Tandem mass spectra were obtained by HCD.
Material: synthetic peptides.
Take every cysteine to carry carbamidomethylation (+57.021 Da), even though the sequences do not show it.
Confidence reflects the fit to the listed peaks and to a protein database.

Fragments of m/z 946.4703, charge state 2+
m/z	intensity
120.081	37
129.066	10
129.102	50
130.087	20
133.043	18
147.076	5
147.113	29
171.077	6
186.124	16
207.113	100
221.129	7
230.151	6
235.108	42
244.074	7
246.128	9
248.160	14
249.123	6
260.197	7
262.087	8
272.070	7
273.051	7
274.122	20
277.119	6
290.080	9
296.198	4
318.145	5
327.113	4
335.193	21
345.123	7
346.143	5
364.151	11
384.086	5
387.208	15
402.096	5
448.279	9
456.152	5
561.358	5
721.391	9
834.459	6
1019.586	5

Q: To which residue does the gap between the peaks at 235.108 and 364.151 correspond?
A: The gap comes to 129.043. The residue that fits is glutamate (E), residue mass 129.043.

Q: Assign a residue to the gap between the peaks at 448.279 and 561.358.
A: With a residue mass of 113.084, leucine or isoleucine (L/I) matches the gap of 113.079.

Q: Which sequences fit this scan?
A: SFECTTFGKLCLLSTK [near certain, 99%]

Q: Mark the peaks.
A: Imm-F at 120.08, y1-H2O at 129.10, y1-NH3 at 130.09, Imm-C(cam) at 133.04, y1 at 147.11, internal GK at 186.12, a2 at 207.11, internal TF-CO at 221.13, y2-H2O at 230.15, b2 at 235.11, internal CT-H2O at 244.07, internal LC-CO at 246.13, y2 at 248.16, internal TF at 249.12, internal CT at 262.09, internal EC-H2O at 272.07, internal LC at 274.12, internal FE at 277.12, internal EC at 290.08, y3 at 335.19, b3-H2O at 346.14, b3 at 364.15, internal LCL at 387.21, y4 at 448.28, y5 at 561.36, y6 at 721.39, y9 at 1019.59

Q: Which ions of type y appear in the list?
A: y1, y2, y3, y4, y5, y6 and y9.